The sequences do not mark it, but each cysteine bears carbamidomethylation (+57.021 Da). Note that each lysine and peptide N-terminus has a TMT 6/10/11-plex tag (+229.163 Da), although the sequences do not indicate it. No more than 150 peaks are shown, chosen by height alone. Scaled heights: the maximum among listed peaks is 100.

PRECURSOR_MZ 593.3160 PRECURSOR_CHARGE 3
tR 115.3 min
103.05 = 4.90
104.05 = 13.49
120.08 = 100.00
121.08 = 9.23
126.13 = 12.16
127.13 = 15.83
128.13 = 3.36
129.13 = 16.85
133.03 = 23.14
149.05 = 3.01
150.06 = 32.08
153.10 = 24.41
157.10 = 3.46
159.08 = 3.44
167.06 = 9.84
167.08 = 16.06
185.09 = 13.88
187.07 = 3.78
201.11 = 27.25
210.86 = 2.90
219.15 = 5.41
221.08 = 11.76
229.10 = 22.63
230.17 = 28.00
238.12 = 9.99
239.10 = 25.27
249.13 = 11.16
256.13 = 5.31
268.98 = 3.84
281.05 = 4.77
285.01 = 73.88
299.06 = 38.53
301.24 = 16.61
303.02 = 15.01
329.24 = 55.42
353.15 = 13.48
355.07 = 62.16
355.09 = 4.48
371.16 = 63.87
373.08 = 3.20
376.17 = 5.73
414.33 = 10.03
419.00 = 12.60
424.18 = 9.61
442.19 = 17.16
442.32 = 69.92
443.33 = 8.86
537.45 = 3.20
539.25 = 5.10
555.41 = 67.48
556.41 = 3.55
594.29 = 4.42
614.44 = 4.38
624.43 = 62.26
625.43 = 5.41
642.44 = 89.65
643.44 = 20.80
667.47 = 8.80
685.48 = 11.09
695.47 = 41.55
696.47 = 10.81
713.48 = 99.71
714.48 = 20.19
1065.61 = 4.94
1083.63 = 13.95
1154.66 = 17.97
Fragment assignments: M immonium (104.05), F immonium (120.08), F immonium M+1 (121.08), reporter ion (126.13), reporter ion (127.13), reporter ion (128.13), reporter ion (129.13), y1+ (150.06), int(PS-CO) (157.10), int(SA) (159.08), int(PS-H2O) (167.08), int(PS) (185.09), int(AD) (187.07), int(PM-CO) (201.11), int(PM) (229.10), cleaved tag (230.17), int(SAP-H2O) (238.12), y2+ (249.13), int(SAP) (256.13), a1+ (301.24), b1+ (329.24), int(PSAD) (371.16), int(PMF) (376.17), a2+ (414.33), int(PSADA) (442.19), b2+ (442.32), b2+ M+1 (443.33), int(PSADAP) (539.25), b3+ (555.41), b3+ M+1 (556.41), a4+ (614.44), b4-H2O+ (624.43), b4-H2O+ M+1 (625.43), b4+ (642.44), b4+ M+1 (643.44), a5+ (685.48), b5-H2O+ (695.47), b5-H2O+ M+1 (696.47), b5+ (713.48), b5+ M+1 (714.48), b9-H2O+ (1065.61), b9+ (1083.63), b10+ (1154.66)
Likeliest peptide: VIISAPSADAPMFVM (confidence 0.99)
Mods: only the fixed ones
Molecular formula: C78[13C]4H133N16[15N]O22S2
Mass error: -5.4 ppm
Intensity explained: 74%
Protein's organism: Danio rerio
Observed mass: 1776.926 Da
Specificity: one end was not made by the enzyme
Stretches of unproven order: P6-D9, P11-F13

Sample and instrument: Source species: Danio rerio. The sample: material: liver; time: 21 days exposure. Peptides were generated by digestion with trypsin. For these measurements the instrument was Q Exactive.